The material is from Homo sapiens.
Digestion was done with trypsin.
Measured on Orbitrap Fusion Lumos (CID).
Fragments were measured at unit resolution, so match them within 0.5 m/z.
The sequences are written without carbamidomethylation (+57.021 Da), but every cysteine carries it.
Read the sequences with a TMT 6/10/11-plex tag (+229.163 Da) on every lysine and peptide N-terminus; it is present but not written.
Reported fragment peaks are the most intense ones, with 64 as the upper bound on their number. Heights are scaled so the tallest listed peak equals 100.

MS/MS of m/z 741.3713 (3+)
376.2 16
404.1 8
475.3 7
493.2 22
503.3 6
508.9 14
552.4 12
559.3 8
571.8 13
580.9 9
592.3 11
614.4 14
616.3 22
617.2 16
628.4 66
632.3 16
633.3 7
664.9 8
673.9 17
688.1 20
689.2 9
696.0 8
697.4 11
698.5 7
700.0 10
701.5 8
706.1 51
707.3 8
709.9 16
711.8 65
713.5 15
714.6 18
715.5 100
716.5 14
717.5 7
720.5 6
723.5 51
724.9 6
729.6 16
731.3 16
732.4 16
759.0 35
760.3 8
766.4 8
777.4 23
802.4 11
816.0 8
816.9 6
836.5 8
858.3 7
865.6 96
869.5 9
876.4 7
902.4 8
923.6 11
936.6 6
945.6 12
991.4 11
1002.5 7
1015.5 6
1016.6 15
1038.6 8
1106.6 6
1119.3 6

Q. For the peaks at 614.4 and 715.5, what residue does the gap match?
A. The interval measures 101.1 and matches threonine (T), residue mass 101.0.

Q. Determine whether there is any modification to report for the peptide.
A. No reportable modification.

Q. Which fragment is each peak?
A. 493.2 -> y4, 592.3 -> y5 +V, 706.1 -> y6 +N, 777.4 -> y7 +A, 876.4 -> y8 +V, 991.4 -> y9 +D, 614.4 -> b4, 715.5 -> b5 +T, 869.5 -> b7 +PG, 1016.6 -> b8 +F, 580.9 -> b10(2+) +SG, 616.3 -> b11(2+) +A, 673.9 -> b12(2+) +D, 723.5 -> b13(2+) +V, 759.0 -> b14(2+) +A, 816.0 -> b15(2+) +N, 865.6 -> b16(2+) +V, 945.6 -> b17(2+) +C, 1002.5 -> b18(2+) +N, 571.8 -> b10-H2O(2+), 664.9 -> b12-H2O(2+), 714.6 -> b13-H2O(2+), 936.6 -> b17-H2O(2+), 716.5 -> b5 isotope

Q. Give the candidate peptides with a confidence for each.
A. LASLTPGFSGADVANVCNEA
Certainty: very strong, 99%

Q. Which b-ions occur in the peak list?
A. b4, b5, b7, b8, b10, b11, b12, b13, b14, b15, b16, b17 and b18.

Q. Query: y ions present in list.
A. y4, y5, y6, y7, y8 and y9.